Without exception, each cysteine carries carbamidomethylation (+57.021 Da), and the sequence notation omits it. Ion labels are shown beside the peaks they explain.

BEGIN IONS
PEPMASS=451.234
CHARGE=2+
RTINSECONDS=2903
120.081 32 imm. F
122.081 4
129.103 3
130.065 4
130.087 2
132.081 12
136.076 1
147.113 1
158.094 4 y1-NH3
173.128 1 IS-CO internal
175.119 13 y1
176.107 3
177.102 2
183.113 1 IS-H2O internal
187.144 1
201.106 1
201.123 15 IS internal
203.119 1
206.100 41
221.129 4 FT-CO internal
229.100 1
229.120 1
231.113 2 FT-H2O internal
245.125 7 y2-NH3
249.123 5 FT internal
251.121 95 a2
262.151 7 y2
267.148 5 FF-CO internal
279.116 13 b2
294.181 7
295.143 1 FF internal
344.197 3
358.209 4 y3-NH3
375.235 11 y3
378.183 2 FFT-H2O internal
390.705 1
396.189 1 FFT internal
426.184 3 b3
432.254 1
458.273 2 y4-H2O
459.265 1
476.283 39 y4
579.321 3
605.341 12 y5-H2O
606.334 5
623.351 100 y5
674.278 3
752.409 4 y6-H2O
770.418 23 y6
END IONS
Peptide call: MFFTISR
Confidence: 0.99
Molecular formula: C42H64N10O10S; Theoretical neutral mass: 900.4528 Da; Matched intensity: 80%; Bond coverage: 6 of 6; Protein match: Coiled-coil domain-containing protein 126 (CCDC126, Q96EE4); Residues: 1-7; Residues whose order the peaks leave open: none

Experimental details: The origin of the sample is Homo sapiens. Protein digestion was performed with trypsin. Fragmentation technique: HCD.